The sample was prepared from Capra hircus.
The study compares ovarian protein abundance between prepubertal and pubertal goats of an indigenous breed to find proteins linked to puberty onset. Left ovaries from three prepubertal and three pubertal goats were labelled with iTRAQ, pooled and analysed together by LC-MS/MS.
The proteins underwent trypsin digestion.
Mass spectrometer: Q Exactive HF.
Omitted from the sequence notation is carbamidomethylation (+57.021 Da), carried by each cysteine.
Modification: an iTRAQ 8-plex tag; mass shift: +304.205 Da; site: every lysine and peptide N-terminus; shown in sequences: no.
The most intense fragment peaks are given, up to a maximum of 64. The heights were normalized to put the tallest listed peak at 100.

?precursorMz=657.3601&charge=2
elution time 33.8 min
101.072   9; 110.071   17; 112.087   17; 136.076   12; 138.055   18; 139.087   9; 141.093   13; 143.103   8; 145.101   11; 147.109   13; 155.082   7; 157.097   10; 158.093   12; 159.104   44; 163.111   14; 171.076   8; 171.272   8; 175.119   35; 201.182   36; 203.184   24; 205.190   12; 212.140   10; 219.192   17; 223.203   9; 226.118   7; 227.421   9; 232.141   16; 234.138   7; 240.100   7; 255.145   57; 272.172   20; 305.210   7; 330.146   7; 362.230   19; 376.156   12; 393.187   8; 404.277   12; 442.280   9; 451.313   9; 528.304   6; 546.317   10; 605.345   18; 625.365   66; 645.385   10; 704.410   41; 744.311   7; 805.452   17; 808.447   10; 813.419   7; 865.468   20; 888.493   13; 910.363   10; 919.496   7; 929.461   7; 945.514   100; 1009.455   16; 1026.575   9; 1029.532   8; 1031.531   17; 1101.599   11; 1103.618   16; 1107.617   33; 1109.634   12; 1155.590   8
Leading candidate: GM(ox)TVYGLPR, secure, 99%
Chemical formula: C51[13C]7H96N15[15N]O16S | Precursor mass error: -4.5 ppm | Intensity explained: 38% | Bond coverage: 8 of 8 | Protein match: Calponin (CNN1, A0A8C2R1S3) | Position in protein: 364-372 | Observed mass: 1312.706 Da
Ion assignments:
  112.09 Imm-R-NH3
  136.08 Imm-Y
  158.09 y1-NH3
  175.12 y1
  255.15 y2-NH3
  272.17 y2
  305.21 cleaved tag
  362.23 b1
  442.28 y4
  546.32 b3-CH4SO
  605.35 y5
  625.37 prec-CH4SO 2+
  645.39 b4-CH4SO
  704.41 y6
  805.45 y7
  808.45 b5-CH4SO
  865.47 b6-CH4SO
  888.49 y8-CH4SO
  929.46 b6